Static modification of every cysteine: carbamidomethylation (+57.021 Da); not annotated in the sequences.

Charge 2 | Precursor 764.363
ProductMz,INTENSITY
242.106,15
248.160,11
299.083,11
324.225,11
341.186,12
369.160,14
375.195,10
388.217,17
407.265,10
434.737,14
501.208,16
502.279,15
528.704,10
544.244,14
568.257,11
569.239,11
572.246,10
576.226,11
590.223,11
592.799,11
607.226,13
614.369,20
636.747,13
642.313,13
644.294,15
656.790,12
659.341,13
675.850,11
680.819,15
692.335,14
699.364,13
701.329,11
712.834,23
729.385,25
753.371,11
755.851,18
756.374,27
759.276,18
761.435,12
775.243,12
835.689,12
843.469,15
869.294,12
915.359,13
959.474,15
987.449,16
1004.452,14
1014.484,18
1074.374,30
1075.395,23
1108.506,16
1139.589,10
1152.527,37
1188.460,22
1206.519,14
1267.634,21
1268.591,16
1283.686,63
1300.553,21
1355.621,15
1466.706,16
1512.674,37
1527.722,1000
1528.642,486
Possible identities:
* KVLLCDCDEFTK (90%)
Molecular formula: C65H106N16O22S2 | Bonds covered: 6 of 11 | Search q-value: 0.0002 | Neutral mass: 1526.711 Da | Order not fixed by the main ion series: K1-V2, C7-D8, E9-F10, T11-K12
Fragment matches: y2 (248.160); b3-NH3 (324.225); b5 (614.369); b6 (729.385); precursor-NH3++ (755.851); b8 (1004.452); y8 (1074.374); y10 (1300.553); precursor (1527.722)

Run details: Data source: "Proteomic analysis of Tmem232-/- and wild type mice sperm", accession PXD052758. This one is from Mus musculus. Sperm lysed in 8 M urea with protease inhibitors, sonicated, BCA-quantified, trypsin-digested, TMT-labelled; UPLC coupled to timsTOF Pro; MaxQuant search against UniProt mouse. The sample: material: sperm from caudal epididymis; time: 8 weeks old; multiplexed genotypes: Tmem232 knockout and wild type. Protease: trypsin. Instrument: timsTOF Pro. Multiply charged fragments may be listed at their singly charged m/z, since the data were charge-deconvoluted.